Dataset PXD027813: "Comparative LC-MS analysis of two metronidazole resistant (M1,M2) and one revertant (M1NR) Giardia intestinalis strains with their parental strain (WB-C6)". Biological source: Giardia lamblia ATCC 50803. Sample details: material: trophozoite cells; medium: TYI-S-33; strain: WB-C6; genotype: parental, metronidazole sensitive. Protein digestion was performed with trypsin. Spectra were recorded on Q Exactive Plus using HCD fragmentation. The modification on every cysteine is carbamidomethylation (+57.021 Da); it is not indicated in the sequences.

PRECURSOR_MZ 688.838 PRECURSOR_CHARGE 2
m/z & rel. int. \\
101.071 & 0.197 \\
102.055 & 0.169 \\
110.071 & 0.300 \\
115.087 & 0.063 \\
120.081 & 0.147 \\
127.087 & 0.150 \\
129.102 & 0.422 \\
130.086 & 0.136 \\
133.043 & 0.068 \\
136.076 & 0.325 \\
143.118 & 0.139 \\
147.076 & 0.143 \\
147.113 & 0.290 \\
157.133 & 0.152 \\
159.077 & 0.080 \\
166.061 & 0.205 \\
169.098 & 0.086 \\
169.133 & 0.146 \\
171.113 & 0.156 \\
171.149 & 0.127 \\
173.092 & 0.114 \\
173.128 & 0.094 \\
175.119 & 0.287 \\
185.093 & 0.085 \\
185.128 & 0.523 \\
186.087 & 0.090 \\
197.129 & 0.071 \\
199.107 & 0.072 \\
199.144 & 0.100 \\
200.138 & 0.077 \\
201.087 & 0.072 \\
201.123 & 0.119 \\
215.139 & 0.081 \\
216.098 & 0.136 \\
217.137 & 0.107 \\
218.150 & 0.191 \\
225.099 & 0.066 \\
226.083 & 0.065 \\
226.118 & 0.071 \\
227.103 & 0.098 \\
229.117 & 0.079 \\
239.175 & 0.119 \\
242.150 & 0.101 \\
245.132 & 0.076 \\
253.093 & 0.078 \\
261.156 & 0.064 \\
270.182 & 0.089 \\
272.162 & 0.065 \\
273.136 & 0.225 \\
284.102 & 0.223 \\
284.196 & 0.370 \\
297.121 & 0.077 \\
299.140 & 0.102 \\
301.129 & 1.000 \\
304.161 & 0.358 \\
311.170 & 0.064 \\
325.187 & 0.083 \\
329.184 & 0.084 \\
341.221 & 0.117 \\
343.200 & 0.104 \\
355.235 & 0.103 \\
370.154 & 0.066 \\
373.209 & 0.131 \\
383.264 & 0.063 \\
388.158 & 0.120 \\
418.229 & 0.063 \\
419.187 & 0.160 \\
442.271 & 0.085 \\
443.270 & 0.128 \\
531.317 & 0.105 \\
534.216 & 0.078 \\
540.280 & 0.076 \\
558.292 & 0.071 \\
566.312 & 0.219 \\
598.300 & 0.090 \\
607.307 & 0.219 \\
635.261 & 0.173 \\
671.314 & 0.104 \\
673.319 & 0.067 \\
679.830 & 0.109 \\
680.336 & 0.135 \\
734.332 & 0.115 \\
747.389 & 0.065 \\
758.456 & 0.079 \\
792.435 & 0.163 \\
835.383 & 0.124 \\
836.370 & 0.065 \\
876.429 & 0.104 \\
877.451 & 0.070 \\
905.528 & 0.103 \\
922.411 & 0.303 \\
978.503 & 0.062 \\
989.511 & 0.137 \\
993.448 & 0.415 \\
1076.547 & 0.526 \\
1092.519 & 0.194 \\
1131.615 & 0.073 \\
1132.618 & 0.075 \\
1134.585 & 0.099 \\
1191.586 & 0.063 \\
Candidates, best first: {"YHSLETDLAEAK": "very strong"}
Mods: none
Molecular formula: C60H93N15O22
Monoisotopic mass: 1375.6620 Da
Intensity explained: 35%
Residues the ladder does not order: T6-D7, A9-E10
Explained peaks:
ion	m/z
b2	301.129
y10	1076.547
y1-H2O	129.102
imm(Y)	136.076
imm(H)	110.071
y1	147.113
a2	273.136
y11(2+)	607.307
y2	218.150
imm(E)	102.055
y9	989.511
y1-NH3	130.086
precursor-H2O(2+) M+1	680.336
b3	388.158
y2-NH3	201.123
precursor-H2O(2+)	679.830
y5	531.317
y8	876.429
y11-H2O(2+)	598.300
y3-H2O	329.184
y2-H2O	200.138
b3-H2O	370.154
y7	747.389
y4	418.229